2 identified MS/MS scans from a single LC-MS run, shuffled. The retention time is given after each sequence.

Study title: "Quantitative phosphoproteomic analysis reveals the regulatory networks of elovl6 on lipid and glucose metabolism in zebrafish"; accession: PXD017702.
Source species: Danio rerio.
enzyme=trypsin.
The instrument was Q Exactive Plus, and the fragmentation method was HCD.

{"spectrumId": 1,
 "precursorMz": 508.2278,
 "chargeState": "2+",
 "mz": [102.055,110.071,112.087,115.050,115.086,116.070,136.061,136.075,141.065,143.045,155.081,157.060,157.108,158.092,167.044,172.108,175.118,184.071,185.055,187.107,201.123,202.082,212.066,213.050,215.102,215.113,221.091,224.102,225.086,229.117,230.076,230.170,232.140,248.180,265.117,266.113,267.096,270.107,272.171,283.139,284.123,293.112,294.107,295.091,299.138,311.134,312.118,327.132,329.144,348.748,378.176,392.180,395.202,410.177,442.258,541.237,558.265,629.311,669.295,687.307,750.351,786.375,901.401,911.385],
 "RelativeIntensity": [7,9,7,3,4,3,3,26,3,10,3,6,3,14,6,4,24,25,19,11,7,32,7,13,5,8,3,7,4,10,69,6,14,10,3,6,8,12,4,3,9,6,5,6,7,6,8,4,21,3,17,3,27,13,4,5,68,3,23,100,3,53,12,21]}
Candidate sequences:
- NDVEYYGR	99%
Peak identities: 102.055 immonium E; 112.087 immonium R-NH3; 136.075 immonium Y; 157.108 y1-H2O; 158.092 y1-NH3; 175.118 y1; 187.107 DV-CO internal; 201.123 VE-CO internal; 202.082 a2; 212.066 b2-H2O; 213.050 b2-NH3; 215.102 DV internal; 215.113 y2-NH3; 221.091 YG internal; 229.117 VE internal; 230.076 b2; 232.140 y2; 265.117 EY-CO internal; 293.112 EY internal; 299.138 YY-CO internal; 311.134 b3-H2O; 312.118 b3-NH3; 327.132 YY internal; 329.144 b3; 378.176 y3-NH3; 392.180 VEY internal; 395.202 y3; 541.237 y4-NH3; 558.265 y4; 669.295 y5-H2O; 687.307 y5; 786.375 y6; 901.401 y7
Recorded at 13.0 min

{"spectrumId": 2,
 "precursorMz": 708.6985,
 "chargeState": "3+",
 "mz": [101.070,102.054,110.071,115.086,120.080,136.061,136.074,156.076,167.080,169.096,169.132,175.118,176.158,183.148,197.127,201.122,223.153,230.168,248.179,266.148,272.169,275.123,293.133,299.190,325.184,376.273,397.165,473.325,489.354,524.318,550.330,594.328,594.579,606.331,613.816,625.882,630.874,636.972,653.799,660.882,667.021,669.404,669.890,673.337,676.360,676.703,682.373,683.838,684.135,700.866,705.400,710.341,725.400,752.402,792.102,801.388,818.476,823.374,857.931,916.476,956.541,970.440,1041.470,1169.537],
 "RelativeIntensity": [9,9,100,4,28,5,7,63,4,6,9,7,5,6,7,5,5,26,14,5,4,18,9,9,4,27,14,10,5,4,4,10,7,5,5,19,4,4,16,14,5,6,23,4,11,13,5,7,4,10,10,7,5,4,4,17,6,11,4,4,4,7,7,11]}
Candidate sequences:
- [+229.1629]-S[+79.9663]PSELFAQHIVTIVHH	98%
Peak identities: 101.070 immonium Q; 102.054 immonium E; 110.071 immonium H; 120.080 immonium F; 156.076 y1; 201.122 VT internal; 230.168 whole tag; 275.123 y2-H2O; 293.133 y2; 397.165 b1; 606.331 y5; 653.799 b9++; 705.400 y6; 710.341 b10++; 725.400 b5-H3PO4; 801.388 b12-H2O++; 818.476 y7; 823.374 b5; 857.931 b13-H2O++; 916.476 b14++; 970.440 b6; 1041.470 b7; 1169.537 b8
Recorded at 44.9 min